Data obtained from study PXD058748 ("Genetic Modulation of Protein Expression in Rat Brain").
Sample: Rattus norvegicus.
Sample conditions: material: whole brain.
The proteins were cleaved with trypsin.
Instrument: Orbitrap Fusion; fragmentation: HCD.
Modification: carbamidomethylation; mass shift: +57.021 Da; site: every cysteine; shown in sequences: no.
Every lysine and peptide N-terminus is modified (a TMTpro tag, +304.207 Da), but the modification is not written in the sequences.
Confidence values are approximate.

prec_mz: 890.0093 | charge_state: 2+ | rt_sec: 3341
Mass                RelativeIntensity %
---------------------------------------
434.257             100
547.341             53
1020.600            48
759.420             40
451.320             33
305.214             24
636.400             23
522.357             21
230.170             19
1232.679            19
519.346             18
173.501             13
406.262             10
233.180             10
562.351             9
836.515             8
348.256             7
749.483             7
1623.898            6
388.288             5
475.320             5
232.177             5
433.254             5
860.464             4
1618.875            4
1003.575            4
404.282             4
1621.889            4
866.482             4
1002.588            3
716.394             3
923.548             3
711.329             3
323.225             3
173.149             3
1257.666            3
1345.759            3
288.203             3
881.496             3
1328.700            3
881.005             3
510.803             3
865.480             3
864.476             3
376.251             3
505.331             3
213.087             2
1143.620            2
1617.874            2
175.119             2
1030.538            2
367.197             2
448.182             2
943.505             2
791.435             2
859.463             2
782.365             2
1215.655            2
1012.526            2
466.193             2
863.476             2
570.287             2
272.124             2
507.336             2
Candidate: EIPDPSSINAK
How sure: very strong, 99%
Lower-ranked matches: none close
PTMs: only the fixed ones | Calculated mass: 1778.0071 Da | Error: -1.7 ppm | Matched intensity: 75% | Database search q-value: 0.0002 | Protein: Plasma membrane calcium-transporting ATPase 2 (Atp2b2, P11506) | Residues: 523-533 | Observed mass: 1778.004 Da
Fragment ions:
| m/z | ion |
|---|---|
| 213.09 | internal PD |
| 272.12 | internal PSS |
| 305.21 | whole tag |
| 406.26 | a1 |
| 434.26 | b1 |
| 451.32 | y1 |
| 505.33 | y2-NH3 |
| 510.80 | y7++ |
| 519.35 | a2 |
| 522.36 | y2 |
| 547.34 | b2 |
| 570.29 | internal PSSINA |
| 636.40 | y3 |
| 749.48 | y4 |
| 759.42 | b4 |
| 836.52 | y5 |
| 881.01 | prec-H2O++ |
| 881.50 | prec-NH3++ |
| 923.55 | y6 |
| 943.51 | b6 |
| 1002.59 | y7-H2O |
| 1003.58 | y7-NH3 |
| 1012.53 | b7-H2O |
| 1020.60 | y7 |
| 1030.54 | b7 |
| 1143.62 | b8 |
| 1215.66 | y9-NH3 |
| 1232.68 | y9 |
| 1257.67 | b9 |
| 1328.70 | b10 |
| 1345.76 | y10 |